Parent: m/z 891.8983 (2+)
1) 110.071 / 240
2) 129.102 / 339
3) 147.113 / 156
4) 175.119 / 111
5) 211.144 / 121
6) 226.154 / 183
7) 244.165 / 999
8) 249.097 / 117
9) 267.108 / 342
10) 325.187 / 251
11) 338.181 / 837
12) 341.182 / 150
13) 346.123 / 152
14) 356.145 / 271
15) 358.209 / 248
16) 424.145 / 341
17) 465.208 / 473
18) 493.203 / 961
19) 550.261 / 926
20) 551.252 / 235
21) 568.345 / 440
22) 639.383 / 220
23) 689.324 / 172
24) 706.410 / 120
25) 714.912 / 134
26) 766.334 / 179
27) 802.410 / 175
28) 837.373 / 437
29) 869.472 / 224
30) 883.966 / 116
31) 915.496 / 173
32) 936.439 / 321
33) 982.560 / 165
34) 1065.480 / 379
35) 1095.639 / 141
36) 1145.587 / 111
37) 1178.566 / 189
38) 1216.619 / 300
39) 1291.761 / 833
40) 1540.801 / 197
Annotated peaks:
y1 +R	175.119
y2 +Y	338.181
y4 +PD	550.261
y6 +TD	766.334
y7 +A	837.373
y8 +V	936.439
y9 +E	1065.480
y10 +L	1178.566
internal TED	346.123
Rank 1: GMTEDALEVATDPDYR (high, 99%)
Modified residues: none; Intensity explained: 28%

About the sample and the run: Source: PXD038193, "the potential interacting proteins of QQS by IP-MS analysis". The sample analysed here came from Arabidopsis thaliana. Sample details: material: anthers; time: flower stage 12-15; genotype: QQS overexpression (35S:QQS-GFP); extract: anti-GFP immunoprecipitation. Proteolytic enzyme: trypsin. Instrument = LTQ; fragmentation = HCD.